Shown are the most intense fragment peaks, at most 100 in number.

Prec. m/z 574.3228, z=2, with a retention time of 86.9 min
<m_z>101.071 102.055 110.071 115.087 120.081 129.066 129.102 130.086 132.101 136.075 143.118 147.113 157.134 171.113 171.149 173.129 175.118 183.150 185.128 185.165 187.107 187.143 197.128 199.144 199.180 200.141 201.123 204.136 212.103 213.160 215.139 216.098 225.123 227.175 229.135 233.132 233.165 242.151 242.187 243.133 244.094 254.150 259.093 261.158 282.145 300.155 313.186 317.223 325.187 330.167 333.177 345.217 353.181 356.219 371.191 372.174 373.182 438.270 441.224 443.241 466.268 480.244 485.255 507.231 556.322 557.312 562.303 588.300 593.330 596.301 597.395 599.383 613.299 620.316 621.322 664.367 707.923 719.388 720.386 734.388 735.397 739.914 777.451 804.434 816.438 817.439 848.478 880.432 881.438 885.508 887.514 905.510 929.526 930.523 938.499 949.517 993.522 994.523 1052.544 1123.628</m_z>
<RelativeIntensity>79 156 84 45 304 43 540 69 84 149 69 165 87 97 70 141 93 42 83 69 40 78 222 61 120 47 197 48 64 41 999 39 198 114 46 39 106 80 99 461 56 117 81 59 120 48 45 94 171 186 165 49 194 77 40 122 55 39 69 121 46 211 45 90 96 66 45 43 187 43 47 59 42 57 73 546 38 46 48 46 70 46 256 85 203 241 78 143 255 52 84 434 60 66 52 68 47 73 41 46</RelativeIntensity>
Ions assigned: [(147.113, "y1 +K"), (333.177, "y3 +GE"), (480.244, "y4 +F"), (593.330, "y5 +L"), (664.367, "y6 +A"), (777.451, "y7 +I"), (848.478, "y8 +A"), (905.510, "y9 +G"), (243.133, "b2 +EL"), (300.155, "b3 +G"), (371.191, "b4 +A"), (129.102, "y1-H2O"), (130.086, "y1-NH3"), (225.123, "b2-H2O"), (282.145, "b3-H2O"), (353.181, "b4-H2O"), (466.268, "b5-H2O"), (102.055, "a1"), (215.139, "a2"), (101.071, "internal GA-CO"), (129.066, "internal GA"), (143.118, "internal LG-CO"), (157.134, "internal AI-CO"), (171.113, "internal LG"), (185.128, "internal AI"), (233.165, "internal LF-CO"), (242.151, "internal LGA"), (261.158, "internal LF"), (313.186, "internal GAIA"), (120.081, "immonium F")]
Possible sequences:
  ELGAIALFGEK (99%)
Modified residues: none | Elemental formula: C53H86N12O16 | Mass error: +2.2 ppm | Residues whose order the peaks leave open: E1-L2, G9-E10
Probably co-isolated: IEELIKLPYLANM(ox)R [z=3] - y1 175.118, b3 372.174, y4 507.231, y5 620.316, y7 880.432, y8 993.522

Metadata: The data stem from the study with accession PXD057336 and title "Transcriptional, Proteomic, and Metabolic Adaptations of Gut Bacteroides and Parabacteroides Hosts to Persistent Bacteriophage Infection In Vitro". The proteins had been digested by trypsin. Acquisition: HCD on Orbitrap Exploris 480.